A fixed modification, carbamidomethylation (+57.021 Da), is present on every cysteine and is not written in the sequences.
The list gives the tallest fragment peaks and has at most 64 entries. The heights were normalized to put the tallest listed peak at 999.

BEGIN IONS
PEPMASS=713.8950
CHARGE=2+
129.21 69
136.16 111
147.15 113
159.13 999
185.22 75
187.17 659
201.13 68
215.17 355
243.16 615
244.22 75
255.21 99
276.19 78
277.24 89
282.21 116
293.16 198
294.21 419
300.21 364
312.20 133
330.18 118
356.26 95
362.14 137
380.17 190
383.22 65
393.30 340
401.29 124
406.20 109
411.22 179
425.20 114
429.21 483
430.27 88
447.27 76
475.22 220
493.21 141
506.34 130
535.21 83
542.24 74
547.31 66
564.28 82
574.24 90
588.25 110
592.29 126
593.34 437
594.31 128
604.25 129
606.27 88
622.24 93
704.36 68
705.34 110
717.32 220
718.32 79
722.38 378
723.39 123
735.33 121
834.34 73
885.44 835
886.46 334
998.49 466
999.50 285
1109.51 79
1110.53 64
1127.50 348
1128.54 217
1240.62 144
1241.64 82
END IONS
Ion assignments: 147.15 = y1 +K; 294.21 = y2 +F; 393.30 = y3 +V; 506.34 = y4 +L; 593.34 = y5 +S; 722.38 = y6 +E; 362.14 = y6^2; 885.44 = y7 +Y; 998.49 = y8 +I; 1127.50 = y9 +E; 564.28 = y9^2; 1240.62 = y10 +I; 187.17 = b2 +SV; 300.21 = b3 +I; 429.21 = b4 +E; 542.24 = b5 +I; 834.34 = b7 +YE; 129.21 = y1-H2O; 276.19 = y2-H2O; 704.36 = y6-H2O; 1109.51 = y9-H2O; 282.21 = b3-H2O; 411.22 = b4-H2O; 159.13 = a2; 401.29 = a4; 136.16 = immonium Y; 430.27 = b4 M+1; 594.31 = y5 M+1; 723.39 = y6 M+1; 886.46 = y7 M+1; 999.50 = y8 M+1; 1128.54 = y9 M+1; 1241.64 = y10 M+1
Call: SVIEIYESLVFK (0.99)
Mods: none
Formula: C68H107N13O20
Mass error: -0.1 ppm
Explained intensity: 67%
Cleavages seen: 10 of 11
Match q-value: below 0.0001
Species: Trichodesmium erythraeum
Stretches of unproven order: S1-V2

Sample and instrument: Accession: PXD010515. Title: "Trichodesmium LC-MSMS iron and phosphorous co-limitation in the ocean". The sample material stems from Trichodesmium erythraeum IMS101. Recorded for this sample: strain: IMS101. The protease here was trypsin. Recorded on Orbitrap Fusion. MS2 resolution: low (0.5 m/z tolerance).